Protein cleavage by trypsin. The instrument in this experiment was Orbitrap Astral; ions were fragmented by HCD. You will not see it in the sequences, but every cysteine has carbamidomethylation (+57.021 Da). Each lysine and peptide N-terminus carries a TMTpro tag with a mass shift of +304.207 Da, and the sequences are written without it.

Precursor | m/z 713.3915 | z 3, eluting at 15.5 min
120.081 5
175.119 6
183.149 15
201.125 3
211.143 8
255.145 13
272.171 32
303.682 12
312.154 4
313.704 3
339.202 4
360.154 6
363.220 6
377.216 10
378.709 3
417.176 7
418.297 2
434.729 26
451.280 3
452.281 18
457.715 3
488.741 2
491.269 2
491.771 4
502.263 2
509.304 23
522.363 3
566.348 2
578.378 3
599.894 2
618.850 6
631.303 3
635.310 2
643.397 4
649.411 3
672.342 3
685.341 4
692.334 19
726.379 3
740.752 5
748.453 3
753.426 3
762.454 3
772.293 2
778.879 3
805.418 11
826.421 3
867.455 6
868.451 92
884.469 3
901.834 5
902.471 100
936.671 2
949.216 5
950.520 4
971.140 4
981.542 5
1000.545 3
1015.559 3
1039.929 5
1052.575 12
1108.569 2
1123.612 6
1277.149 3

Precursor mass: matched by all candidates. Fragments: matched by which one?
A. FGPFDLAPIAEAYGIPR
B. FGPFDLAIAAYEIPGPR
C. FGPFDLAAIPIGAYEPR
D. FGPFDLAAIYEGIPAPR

Option C. Number of matched b and y ions: 9 for A, 9 for B, 14 for C and 11 for D.

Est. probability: 99%
Matched peaks:
120.081	imm(F)
175.119	y1
183.149	internal-IP-28
211.143	internal-IP
255.145	y2-17
272.171	y2
339.202	internal-PIGA
360.154	internal-PFD
417.176	internal-GPFD
452.281	b1
502.263	internal-PIGAY
509.304	b2
631.303	internal-PIGAYE
635.310	y5
692.334	y6
753.426	b4
805.418	y7
868.451	b5
884.469	y8-18
902.471	y8
981.542	b6
1015.559	y9
1052.575	b7
1123.612	b8